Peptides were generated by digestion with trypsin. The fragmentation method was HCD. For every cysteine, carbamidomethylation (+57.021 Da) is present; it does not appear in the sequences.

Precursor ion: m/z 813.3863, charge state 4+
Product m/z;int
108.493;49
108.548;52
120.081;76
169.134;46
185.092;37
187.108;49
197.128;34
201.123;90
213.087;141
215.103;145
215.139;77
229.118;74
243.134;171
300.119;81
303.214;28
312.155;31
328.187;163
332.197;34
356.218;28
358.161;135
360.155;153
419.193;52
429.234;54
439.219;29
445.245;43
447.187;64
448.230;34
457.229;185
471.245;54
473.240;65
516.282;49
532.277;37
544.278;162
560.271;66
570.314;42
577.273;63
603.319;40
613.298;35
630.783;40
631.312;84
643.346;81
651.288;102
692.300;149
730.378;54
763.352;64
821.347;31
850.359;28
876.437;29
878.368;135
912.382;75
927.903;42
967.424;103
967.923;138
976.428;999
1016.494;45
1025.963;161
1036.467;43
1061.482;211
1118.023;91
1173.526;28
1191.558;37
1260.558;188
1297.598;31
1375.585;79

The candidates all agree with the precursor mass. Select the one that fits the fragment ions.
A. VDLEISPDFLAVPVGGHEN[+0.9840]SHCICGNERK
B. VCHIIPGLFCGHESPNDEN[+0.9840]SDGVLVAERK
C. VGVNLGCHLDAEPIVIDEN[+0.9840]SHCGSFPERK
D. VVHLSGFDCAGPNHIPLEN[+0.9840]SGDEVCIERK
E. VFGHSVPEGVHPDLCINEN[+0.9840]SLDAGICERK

The peptide is VDLEISPDFLAVPVGGHEN[+0.9840]SHCICGNERK (A). b and y ions matched to peaks: 24 for A, 2 for B, 1 for C, 1 for D and 1 for E.

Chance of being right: 0.99
Fragment matches: [(120.081, "imm(F)"), (169.134, "internal VP-CO"), (185.092, "internal SP"), (187.108, "a2"), (197.128, "internal VP"), (201.123, "internal IS"), (213.087, "internal PD"), (215.103, "b2"), (215.139, "internal LE-CO"), (229.118, "internal DL"), (243.134, "internal LE"), (300.119, "internal SPD"), (303.214, "y2"), (328.187, "b3"), (332.197, "internal FLA"), (356.218, "internal LEI"), (358.161, "internal DLE"), (360.155, "internal PDF"), (429.234, "a4"), (439.219, "b4-H2O"), (447.187, "internal SPDF"), (448.230, "internal PVGGH"), (457.229, "b4"), (471.245, "internal DLEI"), (473.240, "internal PDFL"), (544.278, "internal PDFLA"), (570.314, "b5"), (577.273, "internal PVGGHE"), (603.319, "y5"), (630.783, "y10^2+"), (643.346, "internal PDFLAV"), (651.288, "y17^3+"), (763.352, "y6"), (821.347, "y13^2+"), (876.437, "y7"), (878.368, "y15^2+"), (927.903, "y16^2+"), (967.424, "y17-H2O^2+"), (967.923, "y17-NH3^2+"), (976.428, "y17^2+"), (1016.494, "b9"), (1025.963, "y18^2+"), (1036.467, "y8"), (1061.482, "y19^2+"), (1118.023, "y20^2+"), (1173.526, "y9"), (1191.558, "y21^2+"), (1260.558, "y10"), (1297.598, "y23^2+"), (1375.585, "y11")]